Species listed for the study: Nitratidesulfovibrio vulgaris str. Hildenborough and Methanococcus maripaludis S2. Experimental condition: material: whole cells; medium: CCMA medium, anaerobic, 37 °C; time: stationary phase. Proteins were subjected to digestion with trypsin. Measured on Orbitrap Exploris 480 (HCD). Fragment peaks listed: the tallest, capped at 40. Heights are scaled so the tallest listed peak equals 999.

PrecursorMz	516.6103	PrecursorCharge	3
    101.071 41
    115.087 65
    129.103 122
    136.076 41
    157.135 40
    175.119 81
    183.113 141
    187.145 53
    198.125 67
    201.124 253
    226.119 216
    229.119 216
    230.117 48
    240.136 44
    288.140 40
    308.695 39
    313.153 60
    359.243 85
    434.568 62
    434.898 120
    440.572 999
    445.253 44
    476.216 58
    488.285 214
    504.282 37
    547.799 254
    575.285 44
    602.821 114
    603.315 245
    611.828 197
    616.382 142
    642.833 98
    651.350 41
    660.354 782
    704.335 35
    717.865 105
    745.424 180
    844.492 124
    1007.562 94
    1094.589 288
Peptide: LDPQSYVEKEAIR
Probability: 0.99
Modifications: none; Monoisotopic mass: 1546.7991 Da; Intensity explained: 85%; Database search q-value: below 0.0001; Protein: Fructose-1,6-bisphosphatase (glpX, Q72BU5); Taxon: Nitratidesulfovibrio vulgaris; Precursor neutral mass: 1546.809 Da
Fragment annotation: imm. Q 101.071; imm. Y 136.076; y(1)+ 175.119; internal PQ-CO 198.125; a(2)+ 201.124; internal PQ 226.119; b(2)+ 229.119; y(5)++ 308.695; internal PQS 313.153; y(3)+ 359.243; y(11)+++ 440.572; internal PQSY 476.216; y(4)+ 488.285; y(8)++ 504.282; y(9)++ 547.799; internal PQSYV 575.285; y(10)-H2O++ 602.821; y(10)-NH3++ 603.315; y(10)++ 611.828; y(5)+ 616.382; y(11)-H2O++ 651.350; y(11)++ 660.354; b(6)+ 704.335; y(12)++ 717.865; y(6)+ 745.424; y(7)+ 844.492; y(8)+ 1007.562; y(9)+ 1094.589